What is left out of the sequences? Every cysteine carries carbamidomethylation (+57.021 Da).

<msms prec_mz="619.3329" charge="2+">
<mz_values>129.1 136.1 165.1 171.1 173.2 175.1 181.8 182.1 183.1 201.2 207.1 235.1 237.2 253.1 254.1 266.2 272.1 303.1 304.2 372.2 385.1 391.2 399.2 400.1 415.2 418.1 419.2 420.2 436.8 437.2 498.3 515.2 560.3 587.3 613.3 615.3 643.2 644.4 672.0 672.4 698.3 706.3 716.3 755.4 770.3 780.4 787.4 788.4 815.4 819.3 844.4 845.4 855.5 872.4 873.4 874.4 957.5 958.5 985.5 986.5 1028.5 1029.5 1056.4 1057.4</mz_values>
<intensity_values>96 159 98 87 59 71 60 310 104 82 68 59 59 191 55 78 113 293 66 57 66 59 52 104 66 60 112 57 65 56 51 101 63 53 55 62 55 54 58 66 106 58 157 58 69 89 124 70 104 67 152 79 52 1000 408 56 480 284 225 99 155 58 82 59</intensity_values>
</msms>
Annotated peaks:
182.1 → y1 +Y
253.1 → y2 +A
819.3 → y8
419.2 → b3 +FDR
615.3 → b5 +PV
716.3 → b6 +T
815.4 → b7 +V
872.4 → b8 +G
985.5 → b9 +I
1056.4 → b10 +A
165.1 → y1-NH3
498.3 → b4-H2O
698.3 → b6-H2O
855.5 → b8-NH3
391.2 → a3
587.3 → a5
787.4 → a7
1028.5 → a10
136.1 → immonium Y
873.4 → b8 isotope
986.5 → b9 isotope
1057.4 → b10 isotope
Best match: FDRPVTVGIAY - very high, 99%
Formula: C58H88N14O16 | Monoisotopic mass: 1236.6503 Da | Precursor error: +0.8 ppm | Bond coverage: 7 of 10 | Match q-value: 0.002 | Source protein: DNA-directed RNA polymerase subunit beta (rpoB, Q110H1) | Position in protein: 941-951 | Organism: Trichodesmium erythraeum | Specificity: one end was not made by the enzyme | Residues the ladder does not order: F1-R3, P4-V5

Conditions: The sample originates from Trichodesmium erythraeum IMS101. Conditions of this sample: strain: IMS101. Protease: trypsin. Measurements were performed with Orbitrap Fusion as the instrument. The fragment scans are low resolution (about ±0.5 m/z).